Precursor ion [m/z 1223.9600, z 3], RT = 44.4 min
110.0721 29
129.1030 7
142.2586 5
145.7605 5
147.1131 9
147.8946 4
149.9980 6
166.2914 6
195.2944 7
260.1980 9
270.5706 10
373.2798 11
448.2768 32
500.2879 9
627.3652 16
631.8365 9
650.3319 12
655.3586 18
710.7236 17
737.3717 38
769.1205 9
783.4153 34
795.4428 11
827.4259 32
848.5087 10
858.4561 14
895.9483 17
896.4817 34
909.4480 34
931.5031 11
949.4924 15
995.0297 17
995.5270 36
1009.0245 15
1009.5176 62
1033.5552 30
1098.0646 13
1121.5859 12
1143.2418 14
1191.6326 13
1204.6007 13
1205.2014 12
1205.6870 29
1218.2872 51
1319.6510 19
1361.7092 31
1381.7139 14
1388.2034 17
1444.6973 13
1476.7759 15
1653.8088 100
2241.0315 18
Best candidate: LLQHYQLHSAAVNGLSFHPSGNYLITASSDSTLK [90%]
Elemental formula: C164H253N45O51; Mass error: -0.1 ppm; Cleavages seen: 16 of 33; Taxon: Homo sapiens; Observed mass: 3668.858 Da
Identified fragments: {"1653.8088": "y16", "1218.2872": "precursor-NH3+++", "737.3717": "y7", "909.4480": "y9", "783.4153": "b6", "896.4817": "b7", "827.4259": "y16++", "448.2768": "y4", "1361.7092": "b12", "1033.5552": "b8", "110.0721": "immonium H", "655.3586": "b5", "895.9483": "y17++", "627.3652": "a5", "1009.0245": "b18++", "858.4561": "b16-NH3++", "1204.6007": "y23++", "1098.0646": "y21++", "1191.6326": "b10", "650.3319": "y6", "931.5031": "b17-H2O++", "147.1131": "y1", "260.1980": "y2", "631.8365": "b11++", "129.1030": "y1-H2O"}

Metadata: Sample origin: Homo sapiens. For digestion, trypsin was used. Fragment ions were generated by HCD.